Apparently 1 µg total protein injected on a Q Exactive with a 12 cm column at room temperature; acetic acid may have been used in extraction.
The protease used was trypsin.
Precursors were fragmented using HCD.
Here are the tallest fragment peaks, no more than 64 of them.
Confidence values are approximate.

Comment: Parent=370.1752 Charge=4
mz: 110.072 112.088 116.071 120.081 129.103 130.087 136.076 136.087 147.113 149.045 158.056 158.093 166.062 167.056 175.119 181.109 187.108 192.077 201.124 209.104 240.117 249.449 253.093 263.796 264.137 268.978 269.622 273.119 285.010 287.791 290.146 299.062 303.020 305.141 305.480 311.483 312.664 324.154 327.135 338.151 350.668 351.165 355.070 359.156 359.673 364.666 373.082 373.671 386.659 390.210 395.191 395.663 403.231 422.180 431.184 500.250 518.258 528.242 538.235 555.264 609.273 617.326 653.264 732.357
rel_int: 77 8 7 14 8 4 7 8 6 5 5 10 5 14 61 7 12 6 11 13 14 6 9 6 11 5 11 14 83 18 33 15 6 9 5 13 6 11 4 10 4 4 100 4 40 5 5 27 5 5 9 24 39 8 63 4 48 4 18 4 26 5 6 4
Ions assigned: 175.119: y1; 290.146: y2; 403.231: y3; 518.258: y4; 617.326: y5; 732.357: y6; 209.104: b2; 609.273: b5; 305.141: b5++; 373.671: b6++; 249.449: b6+++; 431.184: b7++; 287.791: b7+++; 538.235: b9++; 359.156: b9+++; 158.093: y1-NH3; 273.119: y2-NH3; 500.250: y4-H2O; 364.666: b6-H2O++; 422.180: b7-H2O++; 181.109: a2; 253.093: internal-DH; 110.072: Imm-H; 112.088: Imm-R-NH3
Matches:
#1 AHREDHDVDLDR | secure
Theoretical neutral mass: 1476.6706 Da; Matched intensity: 50%; Backbone bonds with an ion: 8 of 11; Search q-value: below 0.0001; Neutral mass: 1476.672 Da; Residues whose order the peaks leave open: A1-H2, R3-D5